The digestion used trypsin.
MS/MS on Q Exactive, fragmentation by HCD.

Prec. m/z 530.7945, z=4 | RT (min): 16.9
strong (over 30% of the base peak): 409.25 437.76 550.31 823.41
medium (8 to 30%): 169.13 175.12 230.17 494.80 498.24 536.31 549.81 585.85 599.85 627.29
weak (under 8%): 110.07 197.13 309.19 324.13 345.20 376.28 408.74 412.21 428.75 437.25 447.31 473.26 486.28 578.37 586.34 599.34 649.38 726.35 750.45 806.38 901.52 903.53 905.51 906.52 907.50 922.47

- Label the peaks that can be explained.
  b6(2+) at 550.31 | y7 at 823.41 | b4(2+) at 437.76 | b3(2+) at 409.25 | b7(2+) at 599.85 | y5 at 627.29 | y4 at 498.24 | y1 at 175.12 | tag ion at 230.17 | VP-CO internal at 169.13 | y6 at 726.35 | y7(2+) at 412.21 | b5(2+) at 486.28 | imm H at 110.07 | y7-NH3 at 806.38 | b8(2+) at 649.38 | b4-H2O(2+) at 428.75 | b1 at 345.20 | EGH internal at 324.13 | VP internal at 197.13 | y8 at 922.47

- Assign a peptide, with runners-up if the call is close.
  (+229.16)-DK(+229.16)DGPQVVPVEGHER - 0.99